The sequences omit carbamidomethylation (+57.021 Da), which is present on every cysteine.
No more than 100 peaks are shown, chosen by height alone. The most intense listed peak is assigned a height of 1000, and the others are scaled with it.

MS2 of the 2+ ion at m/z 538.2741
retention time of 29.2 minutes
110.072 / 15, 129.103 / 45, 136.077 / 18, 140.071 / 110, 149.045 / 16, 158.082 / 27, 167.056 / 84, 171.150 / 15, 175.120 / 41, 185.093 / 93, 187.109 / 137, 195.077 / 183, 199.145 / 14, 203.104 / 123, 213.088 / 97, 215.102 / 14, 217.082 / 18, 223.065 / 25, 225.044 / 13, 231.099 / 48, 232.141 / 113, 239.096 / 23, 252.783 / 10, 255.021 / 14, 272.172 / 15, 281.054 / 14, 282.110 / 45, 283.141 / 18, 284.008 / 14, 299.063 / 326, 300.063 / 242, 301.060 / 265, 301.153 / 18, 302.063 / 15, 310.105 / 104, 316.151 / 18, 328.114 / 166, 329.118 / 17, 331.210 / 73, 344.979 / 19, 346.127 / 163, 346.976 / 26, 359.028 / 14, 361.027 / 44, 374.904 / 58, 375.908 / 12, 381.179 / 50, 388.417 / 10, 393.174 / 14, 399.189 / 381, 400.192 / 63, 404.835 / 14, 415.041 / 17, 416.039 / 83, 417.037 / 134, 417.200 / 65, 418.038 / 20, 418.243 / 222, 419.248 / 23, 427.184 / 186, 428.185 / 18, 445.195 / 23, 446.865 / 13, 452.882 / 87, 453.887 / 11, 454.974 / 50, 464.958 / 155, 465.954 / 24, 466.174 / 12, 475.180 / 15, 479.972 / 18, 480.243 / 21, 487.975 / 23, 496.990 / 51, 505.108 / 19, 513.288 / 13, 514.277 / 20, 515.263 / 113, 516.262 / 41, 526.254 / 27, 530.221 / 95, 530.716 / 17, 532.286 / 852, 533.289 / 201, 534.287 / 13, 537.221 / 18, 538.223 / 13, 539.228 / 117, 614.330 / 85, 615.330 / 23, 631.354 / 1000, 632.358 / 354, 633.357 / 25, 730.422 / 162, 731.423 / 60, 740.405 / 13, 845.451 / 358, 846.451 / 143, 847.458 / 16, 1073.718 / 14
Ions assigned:
  175.120 y1 +R
  232.141 y2 +G
  331.210 y3 +V
  418.243 y4 +S
  532.286 y5 +N
  631.354 y6 +V
  730.422 y7 +V
  845.451 y8 +D
  231.099 b2 +ET
  346.127 b3 +D
  445.195 b4 +V
  514.277 y5-H2O
  515.263 y5-NH3
  614.330 y6-NH3
  213.088 b2-H2O
  328.114 b3-H2O
  427.184 b4-H2O
  526.254 b5-H2O
  203.104 a2
  417.200 a4
  171.150 int. VV-CO
  187.109 int. SV
  199.145 int. VV
  215.102 int. DV
  217.082 int. TD
  283.141 int. VNS-H2O
  301.153 int. VNS
  316.151 int. TDV
  329.118 b3-H2O isotope
  419.248 y4 isotope
  428.185 b4-H2O isotope
  516.262 y5-NH3 isotope
  533.289 y5 isotope
  615.330 y6-NH3 isotope
  632.358 y6 isotope
  633.357 y6 2nd isotope
  731.423 y7 isotope
  846.451 y8 isotope
  847.458 y8 2nd isotope
Candidate sequences: {"ETDVVNSVGR": 0.99}
Chemical formula: C43H74N14O18
Backbone bonds with an ion: 8 of 9
Observed mass: 1074.534 Da
Residues the ladder does not order: E1-T2

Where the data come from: The sample analysed here came from Homo sapiens. The technique used to fragment the peptides was HCD.